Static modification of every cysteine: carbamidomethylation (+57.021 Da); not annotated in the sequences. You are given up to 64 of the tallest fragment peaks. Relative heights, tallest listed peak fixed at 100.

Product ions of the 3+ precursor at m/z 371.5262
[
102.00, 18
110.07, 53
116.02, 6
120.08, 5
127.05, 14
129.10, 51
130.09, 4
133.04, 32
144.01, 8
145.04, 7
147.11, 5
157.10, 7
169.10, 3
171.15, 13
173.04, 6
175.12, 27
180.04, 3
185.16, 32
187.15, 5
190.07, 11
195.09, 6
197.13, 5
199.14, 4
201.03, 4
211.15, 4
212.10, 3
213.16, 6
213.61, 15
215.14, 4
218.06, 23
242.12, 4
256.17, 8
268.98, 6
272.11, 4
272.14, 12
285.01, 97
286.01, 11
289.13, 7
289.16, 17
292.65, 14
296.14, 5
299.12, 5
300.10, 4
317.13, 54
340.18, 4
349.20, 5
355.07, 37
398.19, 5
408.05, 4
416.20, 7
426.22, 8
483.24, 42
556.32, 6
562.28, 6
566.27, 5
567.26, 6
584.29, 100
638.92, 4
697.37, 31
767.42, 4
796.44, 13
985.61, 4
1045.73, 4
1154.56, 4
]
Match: CGVVITGHNR (0.99)
Modifications: only the fixed ones | Formula: C45H77N17O14S | Precursor error: +1.0 ppm | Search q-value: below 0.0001 | Protein: adenosine kinase (NCU00414, Q7RYP8) | Residues: 227-236 | Taxon: Neurospora crassa | Precursor neutral mass: 1111.557 Da
Peak annotations:
  175.12 y(1)
  289.16 y(2)
  426.22 y(3)
  213.61 y(3)++
  483.24 y(4)
  242.12 y(4)++
  584.29 y(5)
  292.65 y(5)++
  697.37 y(6)
  349.20 y(6)++
  796.44 y(7)
  218.06 b(2)
  317.13 b(3)
  416.20 b(4)
  272.14 y(2)-NH3
  566.27 y(5)-H2O
  567.26 y(5)-NH3
  340.18 y(6)-H2O++
  299.12 b(3)-H2O
  398.19 b(4)-H2O
  133.04 a(1)
  190.07 a(2)
  289.13 a(3)
  129.10 internal GV-CO
  157.10 internal GV
  171.15 internal VV-CO
  185.16 internal VI-CO
  187.15 internal IT-CO
  195.09 internal GH
  197.13 internal IT-H2O
  199.14 internal VV
  213.16 internal VI
  215.14 internal IT
  256.17 internal GVV
  296.14 internal TGH
  110.07 imm(H)

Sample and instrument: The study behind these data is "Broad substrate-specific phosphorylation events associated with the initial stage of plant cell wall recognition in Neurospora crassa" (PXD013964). The sample was sourced from Neurospora crassa. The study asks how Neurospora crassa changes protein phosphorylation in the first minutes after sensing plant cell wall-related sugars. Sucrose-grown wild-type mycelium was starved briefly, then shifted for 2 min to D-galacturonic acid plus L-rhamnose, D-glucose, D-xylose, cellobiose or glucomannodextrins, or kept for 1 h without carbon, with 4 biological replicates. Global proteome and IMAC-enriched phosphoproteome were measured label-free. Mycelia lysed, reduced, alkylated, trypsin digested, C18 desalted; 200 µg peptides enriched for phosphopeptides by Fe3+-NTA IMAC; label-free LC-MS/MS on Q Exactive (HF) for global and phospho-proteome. Recorded for this sample: strain: FGSC 2489; genotype: wild type; medium: Vogel's salts, pre-grown on 2% sucrose; treatment: cellobiose; dose: 0.5%; time: 2 minute. Proteolysis was carried out with trypsin.